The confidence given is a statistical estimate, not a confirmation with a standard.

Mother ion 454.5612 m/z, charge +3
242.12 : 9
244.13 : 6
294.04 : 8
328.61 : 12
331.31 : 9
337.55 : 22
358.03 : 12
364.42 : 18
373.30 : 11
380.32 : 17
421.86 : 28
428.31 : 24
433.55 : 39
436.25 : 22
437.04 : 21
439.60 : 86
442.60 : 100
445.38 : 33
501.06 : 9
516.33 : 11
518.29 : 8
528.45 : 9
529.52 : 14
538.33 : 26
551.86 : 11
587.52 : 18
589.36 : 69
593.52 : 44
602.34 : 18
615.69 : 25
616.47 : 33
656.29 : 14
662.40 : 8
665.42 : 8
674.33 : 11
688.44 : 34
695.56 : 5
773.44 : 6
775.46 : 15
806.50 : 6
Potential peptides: {"[+57.0215]-TQHYSVEEAIK": 0.80}
Precursor neutral mass: 1360.662 Da
Fragment matches: {"y5": 589.36, "y6": 688.44, "y9 2+": 538.33, "b5 2+": 337.55, "y10 2+": 602.34, "y7": 775.46, "b5-H2O": 656.29, "b8 2+": 516.33, "b5": 674.33, "b9 2+": 551.86, "y3": 331.31, "y2-H2O": 242.12, "b6": 773.44}

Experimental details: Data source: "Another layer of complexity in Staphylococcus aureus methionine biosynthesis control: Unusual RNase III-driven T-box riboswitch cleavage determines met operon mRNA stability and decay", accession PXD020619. Origin (species): Staphylococcus aureus subsp. aureus str. Newman. Sample conditions: strain: Newman; material: cells; medium: chemically defined medium without methionine; treatment: methionine addition after methionine deprivation; dose: 10 mM methionine. Digest: trypsin. Fragment m/z values are accurate only to about 0.5.